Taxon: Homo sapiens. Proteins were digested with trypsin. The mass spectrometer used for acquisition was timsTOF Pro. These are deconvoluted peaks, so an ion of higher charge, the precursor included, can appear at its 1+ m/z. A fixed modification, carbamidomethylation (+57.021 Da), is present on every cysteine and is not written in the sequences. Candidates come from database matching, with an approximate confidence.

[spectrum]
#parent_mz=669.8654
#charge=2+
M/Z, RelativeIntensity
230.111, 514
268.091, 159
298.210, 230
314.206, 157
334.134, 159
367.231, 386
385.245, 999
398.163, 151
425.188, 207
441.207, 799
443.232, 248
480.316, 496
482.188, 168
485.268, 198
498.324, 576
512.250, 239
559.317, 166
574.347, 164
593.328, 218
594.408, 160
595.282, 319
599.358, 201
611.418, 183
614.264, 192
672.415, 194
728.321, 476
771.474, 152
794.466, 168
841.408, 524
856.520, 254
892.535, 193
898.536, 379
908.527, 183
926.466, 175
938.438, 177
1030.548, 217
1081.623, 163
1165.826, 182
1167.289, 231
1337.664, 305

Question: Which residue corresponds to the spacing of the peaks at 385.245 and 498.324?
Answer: For a gap of 113.079, the match is leucine or isoleucine (L/I), with residue mass 113.084.

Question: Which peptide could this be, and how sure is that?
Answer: SIALLLTDAPNPN (99%)

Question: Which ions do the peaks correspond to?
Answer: 230.11 y2; 298.21 int(IAL); 367.23 b4-H2O; 385.25 b4; 441.21 y4; 480.32 b5-H2O; 498.32 b5; 512.25 y5; 611.42 b6; 728.32 y7; 841.41 y8; 898.54 b9

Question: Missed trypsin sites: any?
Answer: Missed cleavages: none.

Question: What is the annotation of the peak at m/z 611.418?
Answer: m/z 611.418, ion b6, the first 6 residues (SIALLL), charge 1+.